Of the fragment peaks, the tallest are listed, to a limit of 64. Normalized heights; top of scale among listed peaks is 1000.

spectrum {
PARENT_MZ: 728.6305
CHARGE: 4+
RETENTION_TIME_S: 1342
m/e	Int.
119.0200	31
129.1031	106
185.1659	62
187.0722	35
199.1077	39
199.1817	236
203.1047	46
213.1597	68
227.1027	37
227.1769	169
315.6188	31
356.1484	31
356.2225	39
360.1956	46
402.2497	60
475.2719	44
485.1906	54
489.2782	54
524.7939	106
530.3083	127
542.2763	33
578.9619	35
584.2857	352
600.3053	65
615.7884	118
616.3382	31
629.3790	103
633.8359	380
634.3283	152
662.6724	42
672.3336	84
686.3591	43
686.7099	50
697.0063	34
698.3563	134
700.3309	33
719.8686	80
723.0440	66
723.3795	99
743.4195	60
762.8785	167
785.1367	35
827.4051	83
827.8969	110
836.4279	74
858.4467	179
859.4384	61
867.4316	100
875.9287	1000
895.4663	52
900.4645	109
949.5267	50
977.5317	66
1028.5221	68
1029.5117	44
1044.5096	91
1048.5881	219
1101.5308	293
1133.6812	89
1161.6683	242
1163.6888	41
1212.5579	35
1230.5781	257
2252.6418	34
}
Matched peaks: 633.8359 y13²⁺; 698.3563 y14²⁺; 762.8785 y15²⁺; 827.4051 y16²⁺; 875.9287 y17²⁺; 584.2857 y17³⁺; 867.4316 y25³⁺; 900.4645 y26³⁺; 213.1597 b2; 489.2782 b9²⁺; 1048.5881 b10; 524.7939 b10²⁺; 1161.6683 b11; 185.1659 a2; 1133.6812 a11; 199.1077 int(PE-CO); 227.1027 int(PE); 356.1484 int(PEE); 485.1906 int(PEEE)
Interpretation: VLVDRPAPEALPEEEPAEAAAERPAGAR - 90%
Precursor error: +3.2 ppm | Intensity explained: 48% | Bonds covered: 9 of 27 | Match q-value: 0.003 | From protein: NADH-quinone oxidoreductase subunit I (SAMN02745219_02984, A0A1M6KW33) | Protein positions: 120-147 | Residues the ladder does not order: V1-L2, D4-E9, P16-R28

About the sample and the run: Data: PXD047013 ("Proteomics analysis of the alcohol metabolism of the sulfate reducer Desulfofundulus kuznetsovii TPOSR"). The material is from Desulfofundulus sp. TPOSR. Cleaved with trypsin. Instrument: Orbitrap Exploris 480; fragmentation: HCD.